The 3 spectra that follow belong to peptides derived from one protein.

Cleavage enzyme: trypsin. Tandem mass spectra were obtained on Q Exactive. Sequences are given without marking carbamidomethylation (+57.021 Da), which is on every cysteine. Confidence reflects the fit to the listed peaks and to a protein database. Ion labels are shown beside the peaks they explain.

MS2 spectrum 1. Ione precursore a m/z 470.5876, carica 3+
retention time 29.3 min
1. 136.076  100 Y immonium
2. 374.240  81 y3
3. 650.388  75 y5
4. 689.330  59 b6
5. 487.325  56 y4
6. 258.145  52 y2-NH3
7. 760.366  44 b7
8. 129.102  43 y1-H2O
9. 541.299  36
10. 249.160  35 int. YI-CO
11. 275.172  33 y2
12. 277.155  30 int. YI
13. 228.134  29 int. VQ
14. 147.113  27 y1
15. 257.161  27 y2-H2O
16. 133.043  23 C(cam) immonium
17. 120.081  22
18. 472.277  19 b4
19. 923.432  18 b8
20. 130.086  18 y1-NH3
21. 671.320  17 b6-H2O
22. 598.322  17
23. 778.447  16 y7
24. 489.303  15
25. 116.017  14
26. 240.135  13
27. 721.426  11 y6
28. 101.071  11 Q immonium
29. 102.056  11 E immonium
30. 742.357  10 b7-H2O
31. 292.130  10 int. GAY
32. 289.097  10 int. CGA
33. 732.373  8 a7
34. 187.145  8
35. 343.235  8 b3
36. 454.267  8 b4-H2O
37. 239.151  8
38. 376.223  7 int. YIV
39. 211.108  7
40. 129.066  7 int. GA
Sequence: KTIECGAYIVQK
Posterior probability: 99%

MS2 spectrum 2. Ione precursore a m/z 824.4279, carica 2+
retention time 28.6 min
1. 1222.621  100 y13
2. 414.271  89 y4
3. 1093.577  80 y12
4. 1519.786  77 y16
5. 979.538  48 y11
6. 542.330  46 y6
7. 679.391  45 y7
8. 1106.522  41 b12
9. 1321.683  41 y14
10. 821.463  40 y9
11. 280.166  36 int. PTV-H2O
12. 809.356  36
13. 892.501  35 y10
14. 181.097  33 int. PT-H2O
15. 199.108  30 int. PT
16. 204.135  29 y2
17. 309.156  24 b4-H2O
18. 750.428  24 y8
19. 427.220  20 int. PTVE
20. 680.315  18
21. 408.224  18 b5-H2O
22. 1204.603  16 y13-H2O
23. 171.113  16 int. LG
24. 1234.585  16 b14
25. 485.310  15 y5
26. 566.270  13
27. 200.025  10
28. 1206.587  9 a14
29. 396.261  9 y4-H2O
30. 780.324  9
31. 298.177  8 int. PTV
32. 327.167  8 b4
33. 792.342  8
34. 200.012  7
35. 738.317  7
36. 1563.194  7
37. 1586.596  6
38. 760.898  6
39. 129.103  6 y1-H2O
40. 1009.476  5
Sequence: GAPTVENSAAAHGAPLGK
Posterior probability: 99%

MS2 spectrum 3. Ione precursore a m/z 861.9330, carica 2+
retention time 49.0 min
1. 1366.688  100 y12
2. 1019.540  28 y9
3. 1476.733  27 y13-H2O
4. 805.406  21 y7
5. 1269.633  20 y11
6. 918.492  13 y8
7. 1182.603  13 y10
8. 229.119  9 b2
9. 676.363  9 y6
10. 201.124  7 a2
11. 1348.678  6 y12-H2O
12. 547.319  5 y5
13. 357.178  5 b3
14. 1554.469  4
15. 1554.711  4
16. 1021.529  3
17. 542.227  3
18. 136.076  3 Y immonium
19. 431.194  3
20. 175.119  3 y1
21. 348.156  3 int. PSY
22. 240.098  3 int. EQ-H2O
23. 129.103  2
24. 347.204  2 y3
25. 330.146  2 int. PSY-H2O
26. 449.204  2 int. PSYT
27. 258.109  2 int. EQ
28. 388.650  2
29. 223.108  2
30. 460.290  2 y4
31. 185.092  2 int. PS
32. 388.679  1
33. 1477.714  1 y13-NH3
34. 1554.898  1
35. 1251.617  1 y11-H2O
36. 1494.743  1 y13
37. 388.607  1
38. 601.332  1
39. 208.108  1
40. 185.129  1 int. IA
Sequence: VEQPSYTIEESIATR
Posterior probability: 99%

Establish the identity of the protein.
Transketolase (tkt, A0A0B7GWP7, Treponema phagedenis).

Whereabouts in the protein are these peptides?
GAPTVENSAAAHGAPLGK (250-267), VEQPSYTIEESIATR (344-358), KTIECGAYIVQK (536-547).

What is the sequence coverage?
A total of 45 of 656 residues (7%).